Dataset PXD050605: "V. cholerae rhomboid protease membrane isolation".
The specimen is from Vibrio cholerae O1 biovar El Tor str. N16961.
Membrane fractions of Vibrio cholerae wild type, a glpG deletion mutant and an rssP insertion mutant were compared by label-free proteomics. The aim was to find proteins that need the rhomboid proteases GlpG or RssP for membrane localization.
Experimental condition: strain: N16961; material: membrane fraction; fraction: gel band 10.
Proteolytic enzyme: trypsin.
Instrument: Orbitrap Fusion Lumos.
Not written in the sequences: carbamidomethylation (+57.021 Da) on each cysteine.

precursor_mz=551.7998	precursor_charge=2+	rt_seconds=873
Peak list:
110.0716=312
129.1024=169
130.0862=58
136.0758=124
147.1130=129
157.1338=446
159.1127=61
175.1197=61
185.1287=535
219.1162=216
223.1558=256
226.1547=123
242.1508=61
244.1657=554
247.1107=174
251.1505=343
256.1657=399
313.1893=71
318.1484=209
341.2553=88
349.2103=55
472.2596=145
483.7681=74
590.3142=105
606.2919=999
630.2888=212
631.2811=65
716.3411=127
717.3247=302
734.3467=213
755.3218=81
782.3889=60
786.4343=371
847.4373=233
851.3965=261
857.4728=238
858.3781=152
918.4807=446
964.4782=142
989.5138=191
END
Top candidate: LAALQPCTTK - high
PTMs: only the fixed ones; Monoisotopic mass: 1101.5852 Da; Bond coverage: 7 of 9; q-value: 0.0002; Protein's organism: Vibrio cholerae; Measured neutral mass: 1101.585 Da; Stretches of unproven order: P6-C7
Fragment annotation:
y5: 606.2919
b2: 185.1287
y8: 918.4807
a2: 157.1338
b3: 256.1657
y6-NH3: 717.3247
y7: 847.4373
y6: 734.3467
y9: 989.5138
y1-H2O: 129.1024
y1: 147.1130
y6-H2O: 716.3411
int. ALQ: 313.1893
int. LQ: 242.1508
y1-NH3: 130.0862
y3: 349.2103
Probable co-eluting peptide: HLSEYPMPK [z=2] - y2 244.1657, b2 251.1505, y4 472.2596, b5 630.2888, y7 851.3965, b7 858.3781, y8 964.4782